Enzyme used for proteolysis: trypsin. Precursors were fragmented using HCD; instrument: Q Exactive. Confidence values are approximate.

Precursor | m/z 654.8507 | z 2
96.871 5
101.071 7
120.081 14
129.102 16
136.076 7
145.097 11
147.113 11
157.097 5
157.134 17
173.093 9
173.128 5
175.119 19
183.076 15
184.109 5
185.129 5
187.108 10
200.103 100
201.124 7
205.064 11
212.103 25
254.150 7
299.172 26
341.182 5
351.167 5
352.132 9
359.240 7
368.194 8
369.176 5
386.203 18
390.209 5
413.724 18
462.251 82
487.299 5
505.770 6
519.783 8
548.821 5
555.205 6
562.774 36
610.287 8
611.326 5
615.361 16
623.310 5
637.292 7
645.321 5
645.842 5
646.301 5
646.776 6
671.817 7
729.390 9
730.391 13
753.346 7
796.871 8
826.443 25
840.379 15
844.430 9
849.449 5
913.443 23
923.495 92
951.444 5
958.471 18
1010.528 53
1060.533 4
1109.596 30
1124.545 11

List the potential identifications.
1. AQVSPPPLESQR | 99%

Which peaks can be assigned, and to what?
imm(Q) (101.071); y1 (175.119); b2-NH3 (183.076); int VS (187.108); b2 (200.103); b3 (299.172); b4-H2O (368.194); b4-NH3 (369.176); b4 (386.203); y3 (390.209); y7²⁺ (413.724); y8²⁺ (462.251); y9²⁺ (505.770); parent-H2O²⁺ (645.842); y6 (729.390); y7 (826.443); y8 (923.495); y9 (1010.528); y10 (1109.596)
Further peaks fit a co-eluting peptide: M(ox)GFNNDGAQALR/2 at m/z 655.30, with b2 (205.064); b3 (352.132); y3 (359.240); y4 (487.299); y6 (615.361); y8 (844.430); y9 (958.471)